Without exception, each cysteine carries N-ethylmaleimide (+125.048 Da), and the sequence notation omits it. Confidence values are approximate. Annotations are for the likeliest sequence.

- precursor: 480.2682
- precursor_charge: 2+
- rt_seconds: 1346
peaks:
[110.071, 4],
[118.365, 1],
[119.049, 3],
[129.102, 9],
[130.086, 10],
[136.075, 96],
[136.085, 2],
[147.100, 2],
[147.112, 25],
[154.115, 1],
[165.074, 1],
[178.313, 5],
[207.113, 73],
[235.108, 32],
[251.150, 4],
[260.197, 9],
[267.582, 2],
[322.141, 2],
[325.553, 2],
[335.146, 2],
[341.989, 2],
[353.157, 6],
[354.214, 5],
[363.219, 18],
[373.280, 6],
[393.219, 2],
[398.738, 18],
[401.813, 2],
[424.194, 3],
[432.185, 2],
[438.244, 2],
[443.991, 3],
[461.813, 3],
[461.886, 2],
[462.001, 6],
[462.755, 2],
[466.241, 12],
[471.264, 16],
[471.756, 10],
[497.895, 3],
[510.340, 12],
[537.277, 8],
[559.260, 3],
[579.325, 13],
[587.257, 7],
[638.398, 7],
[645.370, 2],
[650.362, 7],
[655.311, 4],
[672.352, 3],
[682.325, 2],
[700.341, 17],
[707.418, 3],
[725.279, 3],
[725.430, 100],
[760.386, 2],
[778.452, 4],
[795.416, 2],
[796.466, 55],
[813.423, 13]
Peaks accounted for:
110.071	Imm-H
129.102	y1-H2O
130.086	y1-NH3
136.075	Imm-Y
147.112	y1
207.113	a2
235.108	b2
251.150	internal-HL
260.197	y2
322.141	b3
335.146	internal-SQH-H2O
353.157	internal-SQH
354.214	y6-H2O^2+
363.219	y6^2+
373.280	y3
398.738	y7^2+
424.194	internal-ASQH
432.185	b4-H2O
466.241	internal-SQHL
471.264	parent-H2O^2+
471.756	parent-NH3^2+
510.340	y4
559.260	a5
587.257	b5
638.398	y5
682.325	b6-H2O
700.341	b6
707.418	y6-H2O
725.430	y6
778.452	y7-H2O
795.416	b7-H2O
796.466	y7
813.423	b7
Interpretation: YASQHLIK (tentative); YASQHLLK (tentative)
The I/L forms fit the peaks equally well.

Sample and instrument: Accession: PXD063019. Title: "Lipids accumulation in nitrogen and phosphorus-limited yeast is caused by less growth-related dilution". Species in the dataset: Yarrowia lipolytica and Rhodotorula toruloides. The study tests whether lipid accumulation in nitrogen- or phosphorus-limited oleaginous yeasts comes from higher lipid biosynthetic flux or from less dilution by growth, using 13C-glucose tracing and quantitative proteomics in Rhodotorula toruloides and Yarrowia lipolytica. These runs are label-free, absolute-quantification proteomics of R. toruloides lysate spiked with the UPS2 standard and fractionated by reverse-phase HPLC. Recorded for this sample: strain: IFO0880; material: cells; method: label-free data-dependent acquisition, Orbitrap Fusion Lumos. Digestion: trypsin. For these spectra the fragmentation method was HCD.